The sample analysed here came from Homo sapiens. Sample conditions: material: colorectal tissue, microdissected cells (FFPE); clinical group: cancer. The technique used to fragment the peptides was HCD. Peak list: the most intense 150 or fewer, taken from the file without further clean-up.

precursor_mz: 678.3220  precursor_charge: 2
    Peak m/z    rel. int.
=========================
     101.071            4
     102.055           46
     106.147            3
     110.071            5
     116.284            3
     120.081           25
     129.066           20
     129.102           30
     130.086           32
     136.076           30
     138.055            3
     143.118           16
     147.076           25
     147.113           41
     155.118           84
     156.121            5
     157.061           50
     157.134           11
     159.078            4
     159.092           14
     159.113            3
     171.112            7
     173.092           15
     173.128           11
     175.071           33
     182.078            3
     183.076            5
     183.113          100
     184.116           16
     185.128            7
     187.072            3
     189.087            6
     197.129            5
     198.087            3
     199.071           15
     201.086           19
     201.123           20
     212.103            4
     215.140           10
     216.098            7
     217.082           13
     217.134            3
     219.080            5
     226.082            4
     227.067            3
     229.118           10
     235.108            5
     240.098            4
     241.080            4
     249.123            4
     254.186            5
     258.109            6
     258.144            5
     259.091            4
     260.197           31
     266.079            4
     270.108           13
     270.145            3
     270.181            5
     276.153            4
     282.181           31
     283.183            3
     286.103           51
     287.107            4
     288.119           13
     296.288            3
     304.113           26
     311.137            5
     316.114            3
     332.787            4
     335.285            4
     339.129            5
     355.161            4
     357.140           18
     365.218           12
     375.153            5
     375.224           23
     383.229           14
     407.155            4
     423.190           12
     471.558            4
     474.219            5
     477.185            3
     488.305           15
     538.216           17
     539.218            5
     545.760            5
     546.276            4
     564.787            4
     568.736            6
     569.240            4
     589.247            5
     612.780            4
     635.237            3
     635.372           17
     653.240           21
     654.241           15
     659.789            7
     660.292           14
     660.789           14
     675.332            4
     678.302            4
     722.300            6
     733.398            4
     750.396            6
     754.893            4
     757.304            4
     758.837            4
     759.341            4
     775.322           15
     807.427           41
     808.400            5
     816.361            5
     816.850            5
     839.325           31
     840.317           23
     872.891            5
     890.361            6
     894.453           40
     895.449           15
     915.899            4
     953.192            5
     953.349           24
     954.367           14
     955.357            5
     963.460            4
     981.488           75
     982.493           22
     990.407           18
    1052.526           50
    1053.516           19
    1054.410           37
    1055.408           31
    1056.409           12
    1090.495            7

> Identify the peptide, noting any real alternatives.
SSEASSGDFLDLK - firm

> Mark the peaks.
102.055  imm E
120.081  imm F
129.102  y1-H2O
130.086  y1-NH3
147.076  a2
147.113  y1
157.061  b2-H2O
175.071  b2
260.197  y2
270.108  SEA-H2O internal
286.103  b3-H2O
287.107  b3-H2O iso1
288.119  SEA internal
304.113  b3
357.140  b4-H2O
375.153  b4
375.224  y3
407.155  SGDF internal
488.305  y4
635.372  y5
750.396  y6
807.427  y7
894.453  y8
895.449  y8 iso1
981.488  y9
982.493  y9 iso1
1052.526  y10

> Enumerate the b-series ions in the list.
b2, b3 and b4.

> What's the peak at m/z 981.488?
That peak, m/z 981.488, is y9: the last 9 residues (SSGDFLDLK), charge 1+.

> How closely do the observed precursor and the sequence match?
Compared with the calculated m/z (678.3199), the error amounts to +3.1 ppm.